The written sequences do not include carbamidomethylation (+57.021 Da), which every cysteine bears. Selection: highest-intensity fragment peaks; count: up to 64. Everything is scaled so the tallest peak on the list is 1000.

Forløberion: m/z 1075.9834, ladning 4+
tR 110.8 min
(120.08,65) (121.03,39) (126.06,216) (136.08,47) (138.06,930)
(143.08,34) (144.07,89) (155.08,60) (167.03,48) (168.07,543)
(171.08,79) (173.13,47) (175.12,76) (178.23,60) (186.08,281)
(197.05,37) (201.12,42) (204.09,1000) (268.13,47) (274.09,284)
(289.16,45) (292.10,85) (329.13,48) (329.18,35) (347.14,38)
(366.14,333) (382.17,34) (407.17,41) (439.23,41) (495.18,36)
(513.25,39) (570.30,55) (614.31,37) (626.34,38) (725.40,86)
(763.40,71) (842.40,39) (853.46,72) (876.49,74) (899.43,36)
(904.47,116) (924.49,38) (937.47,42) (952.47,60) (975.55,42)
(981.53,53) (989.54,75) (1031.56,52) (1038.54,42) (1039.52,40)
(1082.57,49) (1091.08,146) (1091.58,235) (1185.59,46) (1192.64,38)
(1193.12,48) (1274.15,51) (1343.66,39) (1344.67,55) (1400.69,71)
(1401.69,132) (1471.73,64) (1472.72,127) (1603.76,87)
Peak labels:
mz,ion
175.12,y1
289.16,y2
626.34,y5
763.40,y6
876.49,y7
975.55,y8
138.06,ox HexNAc fragment
144.07,ox HexNAc fragment
168.07,ox HexNAc-2H2O
186.08,ox HexNAc-H2O
204.09,ox HexNAc
366.14,ox HexHexNAc
989.54,Y0^2
1091.08,Y1^2
173.13,internal IS-28
201.12,internal IS
120.08,F immonium
1091.58,Y1^2 isotope
Putative peptide: NSFNISNLLVLHLSHNR carrying about 2321 Da of N-glycan of unsettled composition, taking the precursor as the M+2 isotope peak
ID confidence: 0.90
Other possibilities: none in contention

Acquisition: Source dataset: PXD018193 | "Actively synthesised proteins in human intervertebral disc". The sample originates from Homo sapiens. The sample: material: annulus fibrosus; clinical group: adolescent idiopathic scoliosis (young, non-degenerated); treatment: ex vivo explant culture with heavy arginine and lysine in hypoxia (1% oxygen); time: 7 days; medium: arginine- and lysine-free alpha-MEM with 10% dialysed FBS, Arg6 and Lys4. Protease used: trypsin. Spectra were acquired by HCD fragmentation; the instrument was Orbitrap Fusion Lumos.